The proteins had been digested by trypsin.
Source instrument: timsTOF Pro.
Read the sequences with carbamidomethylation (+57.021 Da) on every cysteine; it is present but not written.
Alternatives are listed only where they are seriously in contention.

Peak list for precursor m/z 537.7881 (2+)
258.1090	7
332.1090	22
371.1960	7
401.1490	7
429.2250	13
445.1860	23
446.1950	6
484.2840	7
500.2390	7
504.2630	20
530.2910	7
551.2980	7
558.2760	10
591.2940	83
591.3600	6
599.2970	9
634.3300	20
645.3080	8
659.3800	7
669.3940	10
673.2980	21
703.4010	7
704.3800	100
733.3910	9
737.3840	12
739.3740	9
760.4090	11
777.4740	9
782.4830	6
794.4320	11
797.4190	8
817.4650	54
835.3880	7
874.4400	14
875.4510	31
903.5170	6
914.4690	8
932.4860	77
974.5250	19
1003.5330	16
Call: AADIISDEIK
ID confidence: almost certain
PTMs: none
Calculated mass: 1073.5605 Da
Order taken from the database: D7-K10
Assignments:
258.1090	7 <b3>
332.1090	22 <internal SDE>
371.1960	7 <b4>
401.1490	7 <?>
429.2250	13 <?>
445.1860	23 <?>
446.1950	6 <?>
484.2840	7 <b5>
500.2390	7 <?>
504.2630	20 <y4>
530.2910	7 <?>
551.2980	7 <?>
558.2760	10 <?>
591.2940	83 <y5>
591.3600	6 <?>
599.2970	9 <?>
634.3300	20 <?>
645.3080	8 <?>
659.3800	7 <?>
669.3940	10 <?>
673.2980	21 <?>
703.4010	7 <?>
704.3800	100 <y6>
733.3910	9 <?>
737.3840	12 <?>
739.3740	9 <?>
760.4090	11 <?>
777.4740	9 <?>
782.4830	6 <?>
794.4320	11 <?>
797.4190	8 <?>
817.4650	54 <y7>
835.3880	7 <?>
874.4400	14 <?>
875.4510	31 <?>
903.5170	6 <?>
914.4690	8 <y8-18>
932.4860	77 <y8>
974.5250	19 <?>
1003.5330	16 <y9>